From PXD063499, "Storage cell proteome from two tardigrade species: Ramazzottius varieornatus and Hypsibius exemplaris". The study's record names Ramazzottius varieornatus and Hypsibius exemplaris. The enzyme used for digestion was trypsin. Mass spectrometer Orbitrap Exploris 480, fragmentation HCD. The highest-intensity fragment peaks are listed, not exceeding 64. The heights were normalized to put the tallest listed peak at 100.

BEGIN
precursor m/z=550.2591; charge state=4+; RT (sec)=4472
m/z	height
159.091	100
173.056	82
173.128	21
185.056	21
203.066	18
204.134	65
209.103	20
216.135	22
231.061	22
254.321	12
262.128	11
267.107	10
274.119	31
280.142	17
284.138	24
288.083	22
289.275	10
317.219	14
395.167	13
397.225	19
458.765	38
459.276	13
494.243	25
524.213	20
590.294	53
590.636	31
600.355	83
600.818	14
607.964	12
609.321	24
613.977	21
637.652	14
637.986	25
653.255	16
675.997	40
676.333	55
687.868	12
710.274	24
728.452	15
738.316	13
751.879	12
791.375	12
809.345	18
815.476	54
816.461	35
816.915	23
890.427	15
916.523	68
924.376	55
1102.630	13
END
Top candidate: GDDAAHEEGVDWTSKPWLGK
Match probability: 0.99
Chemical formula: C97H140N26O33; Calculated monoisotopic mass: 2197.0076 Da; Precursor error: -0.1 ppm; Bonds covered: 12 of 19; Protein: SAHS8 (RvY_02430-1, A0A1D1UJQ1); Location: 19-38; Measured neutral mass: 2197.007 Da; Peptide ends: one end was not made by the enzyme
Explained peaks: 204.13 = y(2) | 317.22 = y(3) | 600.36 = y(5) | 728.45 = y(6) | 815.48 = y(7) | 916.52 = y(8) | 458.77 = y(8)^2+ | 609.32 = y(10)^2+ | 751.88 = y(13)^2+ | 590.29 = y(15)^3+ | 613.98 = y(16)^3+ | 637.65 = y(17)^3+ | 676.00 = y(18)^3+ | 173.06 = b(2) | 288.08 = b(3) | 203.07 = int(DD-CO) | 209.10 = int(AH) | 216.14 = int(SK) | 231.06 = int(DD) | 267.11 = int(HE) | 280.14 = int(AAH) | 284.14 = int(PW) | 395.17 = int(DAAH) | 397.23 = int(PWL) | 159.09 = immonium W | 637.99 = y(17)^3+ isotope | 676.33 = y(18)^3+ isotope